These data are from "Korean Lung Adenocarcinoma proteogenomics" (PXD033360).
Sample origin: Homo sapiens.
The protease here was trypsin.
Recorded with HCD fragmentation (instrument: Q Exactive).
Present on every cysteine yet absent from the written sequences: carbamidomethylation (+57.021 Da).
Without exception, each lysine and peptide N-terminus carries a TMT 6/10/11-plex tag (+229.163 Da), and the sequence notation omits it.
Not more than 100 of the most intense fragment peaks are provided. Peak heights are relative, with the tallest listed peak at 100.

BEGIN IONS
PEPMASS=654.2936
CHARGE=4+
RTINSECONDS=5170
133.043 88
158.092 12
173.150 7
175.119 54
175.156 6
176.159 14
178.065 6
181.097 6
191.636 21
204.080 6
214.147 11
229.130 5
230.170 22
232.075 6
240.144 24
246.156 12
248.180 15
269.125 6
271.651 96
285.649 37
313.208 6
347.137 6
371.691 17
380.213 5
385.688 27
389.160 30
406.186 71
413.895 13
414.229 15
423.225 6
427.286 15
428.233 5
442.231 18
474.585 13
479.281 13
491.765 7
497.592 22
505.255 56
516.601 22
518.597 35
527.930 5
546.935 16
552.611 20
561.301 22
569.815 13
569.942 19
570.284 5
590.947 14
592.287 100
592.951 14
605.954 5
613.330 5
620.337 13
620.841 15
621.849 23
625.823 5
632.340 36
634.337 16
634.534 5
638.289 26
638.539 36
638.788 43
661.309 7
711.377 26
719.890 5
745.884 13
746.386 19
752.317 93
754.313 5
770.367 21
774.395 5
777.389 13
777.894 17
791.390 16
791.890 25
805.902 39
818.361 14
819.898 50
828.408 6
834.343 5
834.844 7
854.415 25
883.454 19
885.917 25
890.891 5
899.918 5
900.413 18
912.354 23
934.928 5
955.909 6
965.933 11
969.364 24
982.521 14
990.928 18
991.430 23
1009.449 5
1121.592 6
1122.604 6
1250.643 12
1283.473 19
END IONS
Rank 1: M[+15.9949]PCAELVREPGCGCCSVCAR (0.90)
Modified residues: oxidation on M1
Chemical formula: C99[13C]4H173N32[15N]O34S6
Monoisotopic mass: 2613.1252 Da
Precursor error: +7.7 ppm
Intensity explained: 42%
Cleavages seen: 12 of 19
Organism: Homo sapiens
Precursor neutral mass: 2613.145 Da
Assigned peaks:
- 175.119: y1
- 246.156: y2
- 406.186: y3
- 505.255: y4
- 592.287: y5
- 752.317: y6
- 912.354: y7
- 969.364: y8
- 1283.473: y11
- 834.343: y14++
- 890.891: y15++
- 990.928: y17++
- 158.092: y1-NH3
- 229.130: y2-NH3
- 389.160: y3-NH3
- 770.367: b5-CH4SO
- 883.454: b6-CH4SO
- 982.521: b7-CH4SO
- 638.289: prec-CH4SO++++
- 347.137: internal CSV
- 133.043: imm(C(cam))
- 230.170: tag ion
- 638.539: prec-CH4SO++++ isotope
- 638.788: prec-CH4SO++++ 2nd isotope
- 834.844: y14++ isotope
- 991.430: y17++ isotope